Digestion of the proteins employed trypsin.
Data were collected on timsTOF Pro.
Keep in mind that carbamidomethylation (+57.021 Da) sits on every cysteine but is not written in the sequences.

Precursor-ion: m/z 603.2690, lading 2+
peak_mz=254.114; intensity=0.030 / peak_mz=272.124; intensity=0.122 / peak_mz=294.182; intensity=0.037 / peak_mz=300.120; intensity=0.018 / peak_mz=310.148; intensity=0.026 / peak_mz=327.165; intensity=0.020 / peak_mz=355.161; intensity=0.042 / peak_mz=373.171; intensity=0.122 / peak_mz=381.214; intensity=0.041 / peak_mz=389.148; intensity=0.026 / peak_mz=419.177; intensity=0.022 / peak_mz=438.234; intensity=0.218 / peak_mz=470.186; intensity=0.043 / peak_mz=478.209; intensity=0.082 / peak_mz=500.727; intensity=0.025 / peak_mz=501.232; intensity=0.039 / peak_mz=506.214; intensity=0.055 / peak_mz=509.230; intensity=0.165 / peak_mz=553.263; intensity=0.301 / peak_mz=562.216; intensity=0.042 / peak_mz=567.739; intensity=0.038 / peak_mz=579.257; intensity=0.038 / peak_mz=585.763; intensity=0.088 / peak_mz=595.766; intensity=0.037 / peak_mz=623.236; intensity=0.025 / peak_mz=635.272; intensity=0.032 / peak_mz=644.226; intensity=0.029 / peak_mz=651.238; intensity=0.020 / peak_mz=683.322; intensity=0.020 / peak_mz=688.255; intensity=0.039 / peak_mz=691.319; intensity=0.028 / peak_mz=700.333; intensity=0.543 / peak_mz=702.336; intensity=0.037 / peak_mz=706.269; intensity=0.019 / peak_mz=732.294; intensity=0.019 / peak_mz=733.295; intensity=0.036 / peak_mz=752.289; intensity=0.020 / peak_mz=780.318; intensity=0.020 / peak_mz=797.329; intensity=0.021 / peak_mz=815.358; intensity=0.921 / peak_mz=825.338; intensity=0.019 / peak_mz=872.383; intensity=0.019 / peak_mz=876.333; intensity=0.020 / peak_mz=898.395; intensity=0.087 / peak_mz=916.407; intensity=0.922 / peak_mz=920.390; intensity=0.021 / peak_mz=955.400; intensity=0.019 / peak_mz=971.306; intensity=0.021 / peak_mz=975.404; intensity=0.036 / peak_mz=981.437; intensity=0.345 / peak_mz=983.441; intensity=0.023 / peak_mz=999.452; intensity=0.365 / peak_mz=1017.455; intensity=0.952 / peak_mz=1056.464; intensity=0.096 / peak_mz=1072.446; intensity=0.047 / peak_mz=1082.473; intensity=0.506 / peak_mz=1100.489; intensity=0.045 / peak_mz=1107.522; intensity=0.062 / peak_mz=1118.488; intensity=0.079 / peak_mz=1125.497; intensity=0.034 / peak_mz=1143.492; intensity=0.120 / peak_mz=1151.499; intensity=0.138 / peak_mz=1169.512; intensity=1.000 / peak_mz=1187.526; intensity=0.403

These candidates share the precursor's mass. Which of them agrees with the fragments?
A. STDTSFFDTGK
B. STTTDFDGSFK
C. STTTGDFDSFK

Result: B, STTTDFDGSFK. Matched b and y ions stand at 3 for A, 10 for B and 8 for C.

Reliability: 0.99
Identified fragments: b3-H2O at 272.124; y2 at 294.182; b4-H2O at 373.171; y3 at 381.214; int TTTD at 419.177; y4 at 438.234; b5 at 506.214; y9^2 at 509.230; y5 at 553.263; b6-H2O at 635.272; y6 at 700.333; y7 at 815.358; y8-H2O at 898.395; y8 at 916.407; y9-H2O at 999.452; y9 at 1017.455; y10-H2O at 1100.489